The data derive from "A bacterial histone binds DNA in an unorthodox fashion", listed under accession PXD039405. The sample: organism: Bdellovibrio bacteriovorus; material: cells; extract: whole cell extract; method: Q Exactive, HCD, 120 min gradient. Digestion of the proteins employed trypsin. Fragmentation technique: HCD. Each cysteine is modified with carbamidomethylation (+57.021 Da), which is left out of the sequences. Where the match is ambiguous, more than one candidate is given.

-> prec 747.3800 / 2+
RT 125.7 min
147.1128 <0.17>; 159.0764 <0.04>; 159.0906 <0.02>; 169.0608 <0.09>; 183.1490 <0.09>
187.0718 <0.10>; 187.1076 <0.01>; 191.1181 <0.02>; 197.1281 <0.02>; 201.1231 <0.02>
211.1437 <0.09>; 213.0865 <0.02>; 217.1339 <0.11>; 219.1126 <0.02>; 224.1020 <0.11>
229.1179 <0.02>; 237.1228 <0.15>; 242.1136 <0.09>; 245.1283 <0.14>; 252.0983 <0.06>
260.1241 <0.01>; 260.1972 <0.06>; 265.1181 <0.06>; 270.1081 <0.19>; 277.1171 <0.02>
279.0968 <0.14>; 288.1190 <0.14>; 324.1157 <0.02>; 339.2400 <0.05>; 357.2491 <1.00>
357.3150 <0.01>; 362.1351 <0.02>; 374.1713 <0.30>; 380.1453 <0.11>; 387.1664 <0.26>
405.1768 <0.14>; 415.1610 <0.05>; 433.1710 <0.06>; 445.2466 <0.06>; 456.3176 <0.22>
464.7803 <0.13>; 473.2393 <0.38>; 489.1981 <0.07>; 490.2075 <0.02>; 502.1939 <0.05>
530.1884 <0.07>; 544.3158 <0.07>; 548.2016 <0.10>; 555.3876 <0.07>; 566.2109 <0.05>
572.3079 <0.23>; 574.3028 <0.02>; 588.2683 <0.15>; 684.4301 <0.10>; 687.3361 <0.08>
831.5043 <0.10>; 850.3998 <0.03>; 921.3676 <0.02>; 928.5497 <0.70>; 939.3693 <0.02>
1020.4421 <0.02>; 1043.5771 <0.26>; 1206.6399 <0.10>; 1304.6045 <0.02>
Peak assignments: 147.1128 (y1+ +K); 260.1972 (y2+ +L); 357.2491 (y3+ +P); 456.3176 (y4+ +V); 555.3876 (y5+ +V); 684.4301 (y6+ +E); 831.5043 (y7+ +F); 928.5497 (y8+ +P); 464.7803 (y8++); 1043.5771 (y9+ +D); 1206.6399 (y10+ +Y); 187.0718 (b2+ +EG); 288.1190 (b3+ +T); 566.2109 (b5+ +YD); 939.3693 (b8+ +PFE); 339.2400 (y3-H2O+); 169.0608 (b2-H2O+); 270.1081 (b3-H2O+); 433.1710 (b4-H2O+); 548.2016 (b5-H2O+); 921.3676 (b8-H2O+); 159.0764 (a2+); 260.1241 (a3+); 183.1490 (internal-PL-CO); 197.1281 (internal-VP); 201.1231 (internal-EV-CO); 211.1437 (internal-PL); 213.0865 (internal-DP); 217.1339 (internal-PF-CO); 229.1179 (internal-EV); 237.1228 (internal-TY-CO); 245.1283 (internal-PF); 265.1181 (internal-TY); 277.1171 (internal-FE); 279.0968 (internal-YD); 362.1351 (internal-TYD-H2O); 374.1713 (internal-PFE); 380.1453 (internal-TYD); 473.2393 (internal-PFEV); 489.1981 (internal-DPFE); 572.3079 (internal-PFEVV)
Peptide matches:
- EGTYDPFEVVPLK	high
PTMs: none | Intensity explained: 81% | Backbone bonds with an ion: 11 of 12 | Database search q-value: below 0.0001 | Protein: histidine kinase (Bd1657, Q6MMH4) | Residues: 347-359 | Residues whose order the peaks leave open: E1-G2